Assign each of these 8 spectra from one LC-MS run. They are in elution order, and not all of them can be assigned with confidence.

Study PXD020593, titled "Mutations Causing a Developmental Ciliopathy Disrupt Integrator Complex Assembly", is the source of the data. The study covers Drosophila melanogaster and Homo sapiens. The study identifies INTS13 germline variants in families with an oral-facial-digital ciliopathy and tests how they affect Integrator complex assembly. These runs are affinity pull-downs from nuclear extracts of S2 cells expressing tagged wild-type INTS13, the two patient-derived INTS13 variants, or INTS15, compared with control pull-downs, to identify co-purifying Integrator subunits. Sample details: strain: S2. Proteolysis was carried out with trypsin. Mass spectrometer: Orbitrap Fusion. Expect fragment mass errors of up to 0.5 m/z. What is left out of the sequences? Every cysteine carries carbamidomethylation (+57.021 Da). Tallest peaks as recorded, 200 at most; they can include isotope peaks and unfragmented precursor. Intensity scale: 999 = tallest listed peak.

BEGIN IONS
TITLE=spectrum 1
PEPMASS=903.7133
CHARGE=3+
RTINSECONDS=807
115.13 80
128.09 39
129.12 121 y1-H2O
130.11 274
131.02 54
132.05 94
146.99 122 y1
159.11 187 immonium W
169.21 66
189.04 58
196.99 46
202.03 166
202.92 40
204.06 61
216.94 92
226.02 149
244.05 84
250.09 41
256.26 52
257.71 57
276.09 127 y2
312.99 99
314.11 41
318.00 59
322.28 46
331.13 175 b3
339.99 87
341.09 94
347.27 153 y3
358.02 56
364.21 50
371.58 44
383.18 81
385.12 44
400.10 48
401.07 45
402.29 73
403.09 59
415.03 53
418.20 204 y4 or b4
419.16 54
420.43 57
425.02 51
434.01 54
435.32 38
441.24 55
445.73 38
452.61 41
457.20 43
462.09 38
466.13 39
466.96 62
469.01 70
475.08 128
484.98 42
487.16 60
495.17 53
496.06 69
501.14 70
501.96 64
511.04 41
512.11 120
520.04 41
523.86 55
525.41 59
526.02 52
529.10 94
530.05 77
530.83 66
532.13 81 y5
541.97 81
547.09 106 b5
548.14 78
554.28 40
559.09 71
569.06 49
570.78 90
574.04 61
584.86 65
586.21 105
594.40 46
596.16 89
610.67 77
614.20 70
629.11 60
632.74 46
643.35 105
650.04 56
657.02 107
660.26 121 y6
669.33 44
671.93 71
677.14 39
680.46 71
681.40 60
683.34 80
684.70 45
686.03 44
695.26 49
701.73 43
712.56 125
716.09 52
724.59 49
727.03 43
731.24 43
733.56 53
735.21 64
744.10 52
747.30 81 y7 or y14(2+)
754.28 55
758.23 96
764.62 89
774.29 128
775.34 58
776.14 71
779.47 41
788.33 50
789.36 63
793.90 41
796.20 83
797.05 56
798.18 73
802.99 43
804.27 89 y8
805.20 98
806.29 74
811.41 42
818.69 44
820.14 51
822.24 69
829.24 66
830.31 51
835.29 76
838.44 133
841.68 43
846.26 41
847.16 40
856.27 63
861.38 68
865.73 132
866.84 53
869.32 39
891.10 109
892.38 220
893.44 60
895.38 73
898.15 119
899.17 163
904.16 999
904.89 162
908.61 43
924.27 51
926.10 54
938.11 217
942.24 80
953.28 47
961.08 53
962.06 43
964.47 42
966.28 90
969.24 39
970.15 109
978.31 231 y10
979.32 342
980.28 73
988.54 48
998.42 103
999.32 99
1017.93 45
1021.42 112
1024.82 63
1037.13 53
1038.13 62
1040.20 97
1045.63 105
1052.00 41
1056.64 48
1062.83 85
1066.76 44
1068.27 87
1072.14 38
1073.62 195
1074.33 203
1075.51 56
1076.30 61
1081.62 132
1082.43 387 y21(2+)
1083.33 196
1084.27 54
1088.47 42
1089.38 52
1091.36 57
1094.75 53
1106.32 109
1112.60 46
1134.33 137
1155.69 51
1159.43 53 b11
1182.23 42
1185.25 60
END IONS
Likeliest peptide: TDNSEPQN(+0.98)GNTGWSNQSSGSQNAAEK
ID confidence: moderate
Next best: TDNSEPQNGN(+0.98)TGWSNQSSGSQNAAEK, very low
Neutral mass: 2708.118 Da

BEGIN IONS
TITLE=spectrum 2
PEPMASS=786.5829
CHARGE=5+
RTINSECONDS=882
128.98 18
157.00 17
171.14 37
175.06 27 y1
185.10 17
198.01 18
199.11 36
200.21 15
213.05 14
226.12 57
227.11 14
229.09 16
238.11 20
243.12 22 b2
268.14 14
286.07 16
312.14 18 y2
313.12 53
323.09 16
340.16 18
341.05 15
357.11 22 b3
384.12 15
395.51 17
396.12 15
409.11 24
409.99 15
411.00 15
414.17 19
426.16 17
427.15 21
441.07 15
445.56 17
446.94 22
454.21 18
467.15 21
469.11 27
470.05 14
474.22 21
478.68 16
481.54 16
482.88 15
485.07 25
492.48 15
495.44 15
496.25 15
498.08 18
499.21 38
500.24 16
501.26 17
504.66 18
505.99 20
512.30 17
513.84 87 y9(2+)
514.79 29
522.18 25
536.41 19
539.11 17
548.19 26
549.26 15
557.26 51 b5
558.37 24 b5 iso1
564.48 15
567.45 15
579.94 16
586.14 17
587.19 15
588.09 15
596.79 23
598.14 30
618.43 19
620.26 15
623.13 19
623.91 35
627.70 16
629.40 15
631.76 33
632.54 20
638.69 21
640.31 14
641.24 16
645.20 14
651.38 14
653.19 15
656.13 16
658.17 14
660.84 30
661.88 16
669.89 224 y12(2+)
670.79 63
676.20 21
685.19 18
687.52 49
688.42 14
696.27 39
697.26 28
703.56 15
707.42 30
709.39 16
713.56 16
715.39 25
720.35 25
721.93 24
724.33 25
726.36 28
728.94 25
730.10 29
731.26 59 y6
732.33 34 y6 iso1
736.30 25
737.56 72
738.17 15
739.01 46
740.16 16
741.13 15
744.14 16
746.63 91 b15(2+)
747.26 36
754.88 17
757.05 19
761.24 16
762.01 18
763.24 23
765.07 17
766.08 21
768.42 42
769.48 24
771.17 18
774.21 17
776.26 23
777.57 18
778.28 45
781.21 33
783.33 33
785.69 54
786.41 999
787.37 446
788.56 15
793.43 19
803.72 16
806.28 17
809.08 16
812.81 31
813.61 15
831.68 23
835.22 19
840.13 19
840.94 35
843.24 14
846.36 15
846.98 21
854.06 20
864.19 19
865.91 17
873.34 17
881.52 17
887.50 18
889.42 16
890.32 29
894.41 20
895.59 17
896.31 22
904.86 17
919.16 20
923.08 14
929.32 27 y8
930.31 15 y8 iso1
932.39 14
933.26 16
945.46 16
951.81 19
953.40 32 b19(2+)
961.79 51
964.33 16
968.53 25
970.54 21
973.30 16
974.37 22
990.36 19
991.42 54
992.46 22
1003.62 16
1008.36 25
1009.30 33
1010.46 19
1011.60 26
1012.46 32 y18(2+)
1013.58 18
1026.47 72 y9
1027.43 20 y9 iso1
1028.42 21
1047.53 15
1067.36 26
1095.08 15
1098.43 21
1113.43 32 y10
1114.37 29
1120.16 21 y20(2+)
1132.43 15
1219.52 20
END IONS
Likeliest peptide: QNNSIGGHVTPSAQTPTSQTNQN(+0.98)NIPQSPPTPQGHHR
ID confidence: low
Next best: QNNSIGGHVTPSAQTPTSQTNQNNIPQSPPTPQGHHR selected as M+1, very low; QNNSIGGHVTPSAQTPTSQTNQNN(+0.98)IPQSPPTPQGHHR, very low; QNNSIGGHVTPSAQTPTSQTN(+0.98)QNNIPQSPPTPQGHHR, very low
Neutral mass: 3927.878 Da

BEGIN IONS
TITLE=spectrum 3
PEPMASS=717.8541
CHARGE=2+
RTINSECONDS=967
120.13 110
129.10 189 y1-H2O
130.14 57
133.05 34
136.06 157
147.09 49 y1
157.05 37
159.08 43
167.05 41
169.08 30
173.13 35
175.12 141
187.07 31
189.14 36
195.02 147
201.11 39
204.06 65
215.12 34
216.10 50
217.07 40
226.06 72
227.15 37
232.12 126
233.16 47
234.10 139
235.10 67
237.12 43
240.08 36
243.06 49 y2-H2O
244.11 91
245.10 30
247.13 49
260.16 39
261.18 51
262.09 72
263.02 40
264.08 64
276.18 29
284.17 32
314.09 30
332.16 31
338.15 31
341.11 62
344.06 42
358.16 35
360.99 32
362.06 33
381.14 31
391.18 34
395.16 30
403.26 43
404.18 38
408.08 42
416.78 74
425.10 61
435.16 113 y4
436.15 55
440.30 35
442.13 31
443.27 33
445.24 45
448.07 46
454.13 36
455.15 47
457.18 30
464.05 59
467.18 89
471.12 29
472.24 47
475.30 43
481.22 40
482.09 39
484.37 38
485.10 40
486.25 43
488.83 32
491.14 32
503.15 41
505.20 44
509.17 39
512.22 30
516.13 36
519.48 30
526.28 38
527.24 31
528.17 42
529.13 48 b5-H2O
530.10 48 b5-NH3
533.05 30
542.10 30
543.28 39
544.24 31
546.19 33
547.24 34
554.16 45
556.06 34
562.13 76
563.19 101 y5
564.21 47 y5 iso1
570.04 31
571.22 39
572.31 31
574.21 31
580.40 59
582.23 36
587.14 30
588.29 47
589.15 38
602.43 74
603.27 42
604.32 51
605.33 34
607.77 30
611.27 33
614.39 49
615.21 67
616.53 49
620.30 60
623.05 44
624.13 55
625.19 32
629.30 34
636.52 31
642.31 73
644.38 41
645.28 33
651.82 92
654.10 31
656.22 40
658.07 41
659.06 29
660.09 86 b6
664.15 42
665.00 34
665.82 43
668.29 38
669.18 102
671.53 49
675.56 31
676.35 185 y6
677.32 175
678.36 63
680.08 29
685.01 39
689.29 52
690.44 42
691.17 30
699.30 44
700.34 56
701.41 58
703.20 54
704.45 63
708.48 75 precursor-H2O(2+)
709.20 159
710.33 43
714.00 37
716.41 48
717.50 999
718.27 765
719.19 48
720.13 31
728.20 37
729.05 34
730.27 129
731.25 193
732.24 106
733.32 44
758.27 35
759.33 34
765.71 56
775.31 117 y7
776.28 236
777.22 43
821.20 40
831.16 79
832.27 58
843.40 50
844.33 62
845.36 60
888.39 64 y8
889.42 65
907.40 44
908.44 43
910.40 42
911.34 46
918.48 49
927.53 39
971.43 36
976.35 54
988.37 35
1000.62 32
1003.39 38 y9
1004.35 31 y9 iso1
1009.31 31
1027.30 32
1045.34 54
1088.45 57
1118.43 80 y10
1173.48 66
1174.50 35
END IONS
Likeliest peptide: TSQN(+0.98)DLVLQSSNK
ID confidence: high
Next best: none in contention
Mods: deamidation on N4 | Calculated mass: 1433.6998 Da | Error: -4.3 ppm | Matched intensity: 11% | Neutral mass: 1433.694 Da

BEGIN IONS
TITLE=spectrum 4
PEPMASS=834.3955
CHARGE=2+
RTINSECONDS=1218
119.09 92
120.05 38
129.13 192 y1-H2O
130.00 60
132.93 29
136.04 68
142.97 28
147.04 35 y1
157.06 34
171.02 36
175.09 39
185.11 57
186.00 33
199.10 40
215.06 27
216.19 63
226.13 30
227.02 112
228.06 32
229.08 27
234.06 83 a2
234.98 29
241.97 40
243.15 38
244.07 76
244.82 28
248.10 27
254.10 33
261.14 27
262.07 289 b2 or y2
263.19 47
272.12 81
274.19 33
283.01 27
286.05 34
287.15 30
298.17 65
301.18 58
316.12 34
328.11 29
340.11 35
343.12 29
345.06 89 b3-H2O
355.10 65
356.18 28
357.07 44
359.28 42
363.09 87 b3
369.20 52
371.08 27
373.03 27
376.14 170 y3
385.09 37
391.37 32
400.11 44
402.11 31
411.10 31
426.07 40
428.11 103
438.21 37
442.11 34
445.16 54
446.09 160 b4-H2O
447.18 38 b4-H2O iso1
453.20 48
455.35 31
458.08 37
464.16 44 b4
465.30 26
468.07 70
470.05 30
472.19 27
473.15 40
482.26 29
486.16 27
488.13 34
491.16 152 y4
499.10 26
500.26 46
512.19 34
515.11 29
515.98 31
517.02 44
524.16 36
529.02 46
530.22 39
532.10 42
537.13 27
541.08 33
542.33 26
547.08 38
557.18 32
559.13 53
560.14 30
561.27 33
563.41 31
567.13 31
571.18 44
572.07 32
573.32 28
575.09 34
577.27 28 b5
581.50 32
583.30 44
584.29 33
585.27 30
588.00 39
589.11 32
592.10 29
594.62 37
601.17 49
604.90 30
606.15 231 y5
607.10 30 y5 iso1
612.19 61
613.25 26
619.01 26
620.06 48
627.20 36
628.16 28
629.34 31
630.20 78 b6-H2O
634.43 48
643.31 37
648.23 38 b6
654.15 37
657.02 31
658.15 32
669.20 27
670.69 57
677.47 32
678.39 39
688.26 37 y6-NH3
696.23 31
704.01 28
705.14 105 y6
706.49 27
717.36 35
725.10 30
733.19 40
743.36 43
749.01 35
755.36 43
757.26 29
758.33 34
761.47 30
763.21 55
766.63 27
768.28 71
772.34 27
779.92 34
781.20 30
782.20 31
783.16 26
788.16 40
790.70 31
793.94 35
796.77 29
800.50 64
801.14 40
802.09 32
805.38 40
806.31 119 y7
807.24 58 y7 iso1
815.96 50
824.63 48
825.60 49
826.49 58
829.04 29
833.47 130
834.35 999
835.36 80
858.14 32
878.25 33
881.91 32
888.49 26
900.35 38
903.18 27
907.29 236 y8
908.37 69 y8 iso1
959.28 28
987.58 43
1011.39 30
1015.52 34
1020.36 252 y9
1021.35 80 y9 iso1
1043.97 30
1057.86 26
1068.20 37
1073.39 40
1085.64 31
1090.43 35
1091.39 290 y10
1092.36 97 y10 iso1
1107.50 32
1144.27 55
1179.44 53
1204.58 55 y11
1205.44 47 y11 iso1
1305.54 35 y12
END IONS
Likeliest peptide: TCTTLALTTVDN(+0.98)NDK
ID confidence: moderate
Next best: TCTTLALTTVDNN(+0.98)DK, very low
Neutral mass: 1666.776 Da

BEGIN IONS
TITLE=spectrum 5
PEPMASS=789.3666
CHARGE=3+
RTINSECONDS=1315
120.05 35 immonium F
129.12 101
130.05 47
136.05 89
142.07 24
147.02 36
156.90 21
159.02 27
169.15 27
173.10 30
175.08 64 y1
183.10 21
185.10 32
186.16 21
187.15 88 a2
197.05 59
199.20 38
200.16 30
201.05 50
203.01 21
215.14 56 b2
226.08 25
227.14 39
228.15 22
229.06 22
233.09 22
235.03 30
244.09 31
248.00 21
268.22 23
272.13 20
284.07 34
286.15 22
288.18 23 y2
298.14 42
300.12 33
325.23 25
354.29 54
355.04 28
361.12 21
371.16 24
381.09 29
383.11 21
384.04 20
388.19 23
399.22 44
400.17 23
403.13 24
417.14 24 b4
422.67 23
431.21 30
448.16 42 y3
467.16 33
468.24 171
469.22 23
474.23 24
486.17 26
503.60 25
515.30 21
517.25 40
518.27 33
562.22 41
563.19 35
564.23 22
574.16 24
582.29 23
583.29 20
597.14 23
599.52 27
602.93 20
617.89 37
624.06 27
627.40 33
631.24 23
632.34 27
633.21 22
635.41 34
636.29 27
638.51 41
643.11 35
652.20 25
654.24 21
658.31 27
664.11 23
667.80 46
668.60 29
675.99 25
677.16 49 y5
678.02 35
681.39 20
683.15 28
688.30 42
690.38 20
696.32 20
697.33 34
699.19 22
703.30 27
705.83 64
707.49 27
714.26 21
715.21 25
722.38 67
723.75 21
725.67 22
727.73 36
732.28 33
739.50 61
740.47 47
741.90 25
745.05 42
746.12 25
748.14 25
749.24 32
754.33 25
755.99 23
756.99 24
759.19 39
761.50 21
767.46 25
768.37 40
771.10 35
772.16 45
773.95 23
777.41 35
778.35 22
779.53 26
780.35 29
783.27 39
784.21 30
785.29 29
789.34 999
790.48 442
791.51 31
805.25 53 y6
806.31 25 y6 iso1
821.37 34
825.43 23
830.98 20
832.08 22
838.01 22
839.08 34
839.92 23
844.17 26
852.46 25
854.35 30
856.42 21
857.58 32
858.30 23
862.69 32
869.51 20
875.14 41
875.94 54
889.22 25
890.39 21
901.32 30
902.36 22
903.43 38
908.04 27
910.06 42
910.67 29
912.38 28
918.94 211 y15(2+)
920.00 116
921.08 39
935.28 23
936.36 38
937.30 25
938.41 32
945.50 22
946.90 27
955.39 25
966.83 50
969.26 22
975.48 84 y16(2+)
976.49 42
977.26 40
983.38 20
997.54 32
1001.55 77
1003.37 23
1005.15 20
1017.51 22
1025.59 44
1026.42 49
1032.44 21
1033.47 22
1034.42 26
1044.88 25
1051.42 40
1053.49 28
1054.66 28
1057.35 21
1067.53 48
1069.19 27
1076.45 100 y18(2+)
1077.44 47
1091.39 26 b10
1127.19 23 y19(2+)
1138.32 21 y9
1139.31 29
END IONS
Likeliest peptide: LTTTLSTNQMHAFDQNN(+0.98)CLR
ID confidence: low
Next best: LTTTLSTNQMHAFDQN(+0.98)NCLR, low
Neutral mass: 2365.078 Da

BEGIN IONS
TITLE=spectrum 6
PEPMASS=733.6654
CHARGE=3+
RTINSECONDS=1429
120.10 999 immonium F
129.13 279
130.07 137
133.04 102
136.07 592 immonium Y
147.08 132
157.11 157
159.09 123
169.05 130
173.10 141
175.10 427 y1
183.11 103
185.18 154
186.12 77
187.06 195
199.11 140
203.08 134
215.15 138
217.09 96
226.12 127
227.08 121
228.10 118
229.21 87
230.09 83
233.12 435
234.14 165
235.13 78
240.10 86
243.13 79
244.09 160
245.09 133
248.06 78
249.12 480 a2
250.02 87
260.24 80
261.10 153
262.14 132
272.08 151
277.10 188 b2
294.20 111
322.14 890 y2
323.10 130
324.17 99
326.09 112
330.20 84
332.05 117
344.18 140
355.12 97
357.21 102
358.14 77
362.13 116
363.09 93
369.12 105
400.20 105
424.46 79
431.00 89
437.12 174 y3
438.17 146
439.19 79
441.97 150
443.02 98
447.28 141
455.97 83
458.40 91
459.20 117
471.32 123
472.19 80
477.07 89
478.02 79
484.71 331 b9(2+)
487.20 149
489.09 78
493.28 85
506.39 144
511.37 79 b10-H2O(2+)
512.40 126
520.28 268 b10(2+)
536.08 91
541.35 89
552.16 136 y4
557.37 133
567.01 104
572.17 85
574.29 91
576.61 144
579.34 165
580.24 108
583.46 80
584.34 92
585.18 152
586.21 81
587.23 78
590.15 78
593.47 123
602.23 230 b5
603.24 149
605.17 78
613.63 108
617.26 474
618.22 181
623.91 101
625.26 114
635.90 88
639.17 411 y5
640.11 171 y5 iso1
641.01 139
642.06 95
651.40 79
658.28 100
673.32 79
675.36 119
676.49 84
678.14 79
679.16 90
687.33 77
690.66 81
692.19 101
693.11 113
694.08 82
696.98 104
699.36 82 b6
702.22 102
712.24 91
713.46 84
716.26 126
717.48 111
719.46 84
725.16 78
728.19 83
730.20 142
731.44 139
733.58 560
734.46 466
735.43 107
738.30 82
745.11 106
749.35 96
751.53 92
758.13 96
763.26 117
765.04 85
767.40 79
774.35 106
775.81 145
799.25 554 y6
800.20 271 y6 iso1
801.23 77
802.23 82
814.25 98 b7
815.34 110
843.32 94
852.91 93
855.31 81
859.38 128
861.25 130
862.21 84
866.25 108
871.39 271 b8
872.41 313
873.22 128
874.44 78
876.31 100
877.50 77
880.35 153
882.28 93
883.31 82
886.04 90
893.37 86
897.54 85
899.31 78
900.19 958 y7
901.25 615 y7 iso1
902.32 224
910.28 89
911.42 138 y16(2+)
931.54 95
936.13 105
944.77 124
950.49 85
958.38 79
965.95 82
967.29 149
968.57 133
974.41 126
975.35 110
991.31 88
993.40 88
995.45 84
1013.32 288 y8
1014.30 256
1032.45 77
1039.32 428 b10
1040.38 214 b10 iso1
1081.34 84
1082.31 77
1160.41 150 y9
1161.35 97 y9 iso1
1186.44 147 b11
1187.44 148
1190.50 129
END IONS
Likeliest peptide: YITHSPN(+0.98)GPAFLTCSDDFR
ID confidence: high
Next best: none in contention
Mods: deamidation on N7 | Calculated mass: 2197.9739 Da | Error: +0.2 ppm | Matched intensity: 32% | Neutral mass: 2197.974 Da

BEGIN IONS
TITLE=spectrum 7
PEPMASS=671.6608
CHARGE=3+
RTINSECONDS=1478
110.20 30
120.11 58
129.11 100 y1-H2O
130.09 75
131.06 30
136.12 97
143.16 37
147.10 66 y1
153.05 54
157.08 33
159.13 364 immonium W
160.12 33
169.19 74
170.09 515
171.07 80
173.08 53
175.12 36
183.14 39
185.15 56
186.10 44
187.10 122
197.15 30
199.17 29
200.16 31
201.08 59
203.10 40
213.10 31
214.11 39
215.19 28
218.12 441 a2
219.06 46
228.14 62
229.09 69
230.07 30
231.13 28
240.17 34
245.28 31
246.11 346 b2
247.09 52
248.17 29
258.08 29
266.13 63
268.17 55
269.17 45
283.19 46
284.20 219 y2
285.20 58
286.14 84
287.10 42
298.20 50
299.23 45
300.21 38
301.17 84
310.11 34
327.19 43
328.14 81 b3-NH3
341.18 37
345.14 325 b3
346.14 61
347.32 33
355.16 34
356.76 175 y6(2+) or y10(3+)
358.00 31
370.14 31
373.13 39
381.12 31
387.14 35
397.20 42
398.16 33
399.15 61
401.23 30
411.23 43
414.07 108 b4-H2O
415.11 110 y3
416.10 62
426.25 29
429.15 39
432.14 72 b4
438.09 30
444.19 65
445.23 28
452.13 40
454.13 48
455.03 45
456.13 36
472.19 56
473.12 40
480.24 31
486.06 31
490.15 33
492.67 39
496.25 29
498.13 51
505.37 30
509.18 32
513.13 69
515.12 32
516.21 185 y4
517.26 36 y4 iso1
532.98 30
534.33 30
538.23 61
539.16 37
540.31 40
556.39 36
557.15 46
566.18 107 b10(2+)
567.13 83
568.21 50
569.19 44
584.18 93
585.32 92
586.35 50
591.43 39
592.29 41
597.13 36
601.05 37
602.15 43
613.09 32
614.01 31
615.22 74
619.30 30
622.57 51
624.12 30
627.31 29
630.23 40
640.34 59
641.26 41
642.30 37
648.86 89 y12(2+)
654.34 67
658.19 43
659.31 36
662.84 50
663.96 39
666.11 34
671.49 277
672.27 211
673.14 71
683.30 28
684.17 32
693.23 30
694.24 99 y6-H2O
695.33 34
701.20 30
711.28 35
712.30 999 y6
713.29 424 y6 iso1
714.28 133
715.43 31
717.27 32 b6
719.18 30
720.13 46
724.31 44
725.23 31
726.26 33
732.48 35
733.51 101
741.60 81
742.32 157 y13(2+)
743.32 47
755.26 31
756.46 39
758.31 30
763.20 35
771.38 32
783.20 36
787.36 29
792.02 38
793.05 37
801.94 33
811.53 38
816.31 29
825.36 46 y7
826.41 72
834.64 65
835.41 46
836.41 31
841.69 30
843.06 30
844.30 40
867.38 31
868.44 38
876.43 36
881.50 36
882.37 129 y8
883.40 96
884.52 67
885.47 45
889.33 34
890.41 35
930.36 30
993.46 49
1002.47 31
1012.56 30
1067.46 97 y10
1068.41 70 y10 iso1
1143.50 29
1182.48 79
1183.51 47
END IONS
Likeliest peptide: NMVSVWNN(+0.98)GQGIPVTMHK
ID confidence: high
Next best: none in contention
Mods: deamidation on N8 | Calculated mass: 2011.9608 Da | Error: -0.1 ppm | Matched intensity: 36% | Neutral mass: 2011.961 Da

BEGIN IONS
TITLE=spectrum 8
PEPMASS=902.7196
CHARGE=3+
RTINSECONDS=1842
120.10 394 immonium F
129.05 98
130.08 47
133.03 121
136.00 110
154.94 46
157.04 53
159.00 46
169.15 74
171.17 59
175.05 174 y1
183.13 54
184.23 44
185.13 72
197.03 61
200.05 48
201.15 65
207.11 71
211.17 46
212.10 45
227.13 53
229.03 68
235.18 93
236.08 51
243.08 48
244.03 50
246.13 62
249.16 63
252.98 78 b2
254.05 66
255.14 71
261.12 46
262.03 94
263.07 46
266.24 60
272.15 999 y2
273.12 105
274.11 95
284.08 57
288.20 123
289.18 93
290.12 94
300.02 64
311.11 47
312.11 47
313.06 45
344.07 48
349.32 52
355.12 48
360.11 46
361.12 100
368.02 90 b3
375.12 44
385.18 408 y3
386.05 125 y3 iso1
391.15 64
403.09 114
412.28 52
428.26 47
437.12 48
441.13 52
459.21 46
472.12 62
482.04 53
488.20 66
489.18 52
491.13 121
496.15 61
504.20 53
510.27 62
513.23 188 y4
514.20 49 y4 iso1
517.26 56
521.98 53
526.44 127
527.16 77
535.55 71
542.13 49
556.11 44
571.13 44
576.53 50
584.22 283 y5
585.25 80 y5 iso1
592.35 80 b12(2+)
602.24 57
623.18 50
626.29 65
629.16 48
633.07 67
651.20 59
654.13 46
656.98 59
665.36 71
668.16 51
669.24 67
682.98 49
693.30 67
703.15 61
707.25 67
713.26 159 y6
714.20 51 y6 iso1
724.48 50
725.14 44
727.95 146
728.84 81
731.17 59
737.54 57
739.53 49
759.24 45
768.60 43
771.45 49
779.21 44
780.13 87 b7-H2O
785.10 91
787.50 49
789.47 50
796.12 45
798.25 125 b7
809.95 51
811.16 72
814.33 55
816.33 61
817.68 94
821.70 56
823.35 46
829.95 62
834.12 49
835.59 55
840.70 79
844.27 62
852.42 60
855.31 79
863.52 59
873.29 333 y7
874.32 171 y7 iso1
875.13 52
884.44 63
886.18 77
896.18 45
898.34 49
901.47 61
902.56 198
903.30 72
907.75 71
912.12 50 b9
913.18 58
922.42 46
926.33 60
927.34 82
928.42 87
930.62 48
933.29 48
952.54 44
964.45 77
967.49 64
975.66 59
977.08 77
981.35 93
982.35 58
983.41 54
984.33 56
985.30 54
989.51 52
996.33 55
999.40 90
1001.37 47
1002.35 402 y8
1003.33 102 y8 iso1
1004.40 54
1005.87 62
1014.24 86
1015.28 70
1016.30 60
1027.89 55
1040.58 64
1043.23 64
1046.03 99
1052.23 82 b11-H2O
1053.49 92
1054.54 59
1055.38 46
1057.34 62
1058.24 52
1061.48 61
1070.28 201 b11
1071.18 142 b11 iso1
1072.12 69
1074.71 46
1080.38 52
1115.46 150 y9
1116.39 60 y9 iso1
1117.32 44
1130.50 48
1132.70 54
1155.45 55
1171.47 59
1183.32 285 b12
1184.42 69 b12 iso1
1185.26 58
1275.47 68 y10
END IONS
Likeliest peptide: DHDN(+0.98)GEEGGSAIFTCLECEAQLPR
ID confidence: high
Next best: none in contention
Mods: deamidation on N4 | Calculated mass: 2705.1334 Da | Error: +1.3 ppm | Matched intensity: 34% | Neutral mass: 2705.137 Da